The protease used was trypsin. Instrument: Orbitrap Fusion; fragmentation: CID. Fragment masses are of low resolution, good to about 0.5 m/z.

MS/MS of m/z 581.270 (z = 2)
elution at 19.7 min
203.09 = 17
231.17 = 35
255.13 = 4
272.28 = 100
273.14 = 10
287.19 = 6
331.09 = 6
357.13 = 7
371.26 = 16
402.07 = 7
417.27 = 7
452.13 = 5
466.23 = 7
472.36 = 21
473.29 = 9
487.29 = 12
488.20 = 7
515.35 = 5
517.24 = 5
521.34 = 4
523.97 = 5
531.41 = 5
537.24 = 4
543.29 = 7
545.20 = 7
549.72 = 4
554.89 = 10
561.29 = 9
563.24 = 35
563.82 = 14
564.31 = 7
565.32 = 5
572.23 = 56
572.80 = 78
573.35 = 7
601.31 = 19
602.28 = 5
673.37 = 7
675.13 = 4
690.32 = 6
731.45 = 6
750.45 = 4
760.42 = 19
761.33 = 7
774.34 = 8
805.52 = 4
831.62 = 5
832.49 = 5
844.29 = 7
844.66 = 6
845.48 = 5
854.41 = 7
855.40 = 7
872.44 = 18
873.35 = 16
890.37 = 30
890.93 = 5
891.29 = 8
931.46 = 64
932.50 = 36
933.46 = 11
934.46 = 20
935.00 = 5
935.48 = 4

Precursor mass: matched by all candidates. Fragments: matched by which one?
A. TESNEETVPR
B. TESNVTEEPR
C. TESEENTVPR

Candidate A.

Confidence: 0.99
Fragment ions: y2+ at 272.28 | y8+ at 931.46 | precursor-H2O++ at 572.23 | y8+ isotope at 932.50 | b2+ at 231.17 | b8+ at 890.37 | y4+ at 472.36 | y5+ at 601.31 | b8-H2O+ at 872.44 | a2+ at 203.09 | y3+ at 371.26 | y4+ isotope at 473.29 | b5+ at 561.29 | b7-NH3+ at 774.34 | y8++ at 466.23 | b5-H2O+ at 543.29 | b6+ at 690.32 | y5+ isotope at 602.28